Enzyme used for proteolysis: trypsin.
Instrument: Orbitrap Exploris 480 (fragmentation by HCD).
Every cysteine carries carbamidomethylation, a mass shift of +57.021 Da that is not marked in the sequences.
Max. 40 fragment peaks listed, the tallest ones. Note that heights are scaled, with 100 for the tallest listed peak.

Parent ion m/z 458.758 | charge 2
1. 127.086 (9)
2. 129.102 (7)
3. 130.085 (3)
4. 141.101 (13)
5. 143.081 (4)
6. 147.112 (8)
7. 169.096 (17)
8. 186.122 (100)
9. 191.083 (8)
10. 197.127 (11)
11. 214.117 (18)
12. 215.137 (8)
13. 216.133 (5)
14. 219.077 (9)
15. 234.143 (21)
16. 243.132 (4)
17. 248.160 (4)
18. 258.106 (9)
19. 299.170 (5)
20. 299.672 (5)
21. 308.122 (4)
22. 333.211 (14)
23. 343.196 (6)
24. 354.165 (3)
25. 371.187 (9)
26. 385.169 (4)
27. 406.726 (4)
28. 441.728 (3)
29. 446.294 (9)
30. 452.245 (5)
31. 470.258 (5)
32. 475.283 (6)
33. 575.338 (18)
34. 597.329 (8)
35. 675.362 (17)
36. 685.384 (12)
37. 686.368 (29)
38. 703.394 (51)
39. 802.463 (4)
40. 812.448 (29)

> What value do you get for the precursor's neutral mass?
The m/z less the proton mass (1.00728), all multiplied by 2, is 915.501 Da.

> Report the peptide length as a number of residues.
Residues: 8.

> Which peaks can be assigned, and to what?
[(147.11, "y1 +K"), (234.14, "y2 +S"), (333.21, "y3 +V"), (446.29, "y4 +I"), (575.34, "y5 +E"), (703.39, "y6 +Q"), (802.46, "y7 +V"), (214.12, "b2 +NV"), (129.10, "y1-H2O"), (130.09, "y1-NH3"), (216.13, "y2-H2O"), (215.14, "y4-NH3++"), (685.38, "y6-H2O"), (686.37, "y6-NH3"), (343.20, "y6-H2O++"), (186.12, "a2"), (243.13, "internal-EI"), (258.11, "internal-QE"), (371.19, "internal-QEI"), (470.26, "internal-VQEI")]

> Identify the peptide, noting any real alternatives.
1. NVQEIVSK, almost certain, 99%

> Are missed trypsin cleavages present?
None were missed.